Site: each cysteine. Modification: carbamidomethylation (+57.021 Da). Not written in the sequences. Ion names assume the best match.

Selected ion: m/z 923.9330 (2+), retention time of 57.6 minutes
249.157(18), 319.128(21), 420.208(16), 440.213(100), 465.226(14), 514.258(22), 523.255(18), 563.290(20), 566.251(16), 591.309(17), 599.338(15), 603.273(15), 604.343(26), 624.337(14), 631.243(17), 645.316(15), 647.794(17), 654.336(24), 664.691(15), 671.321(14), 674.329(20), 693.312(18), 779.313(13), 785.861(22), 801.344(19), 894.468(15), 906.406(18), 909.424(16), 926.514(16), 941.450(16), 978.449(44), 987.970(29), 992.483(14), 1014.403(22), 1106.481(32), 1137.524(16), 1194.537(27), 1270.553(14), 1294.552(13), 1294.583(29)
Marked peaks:
y5: 563.290
y8 +DVE: 906.406
y10 +EA: 1106.481
y12 +TS: 1294.583
y12 2+: 647.794
y14 2+ +YL: 785.861
b3 +LYY: 440.213
b5 +LT: 654.336
b8 +SEA: 941.450
y6-H2O: 674.329
b10-H2O: 1137.524
a2: 249.157
internal YLTS: 465.226
Possible identities:
1. LYYLTSEADVEAVMDK: good, 90%
PTMs: none
Molecular formula: C82H127N17O29S
Matched intensity: 41%
Stretches of unproven order: L1-Y2, E7-A8, D9-E11, A12-K16

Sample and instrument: Recorded for this sample: organism: Macaca fascicularis; material: sperm. The proteins were cleaved with trypsin. Run on timsTOF Pro.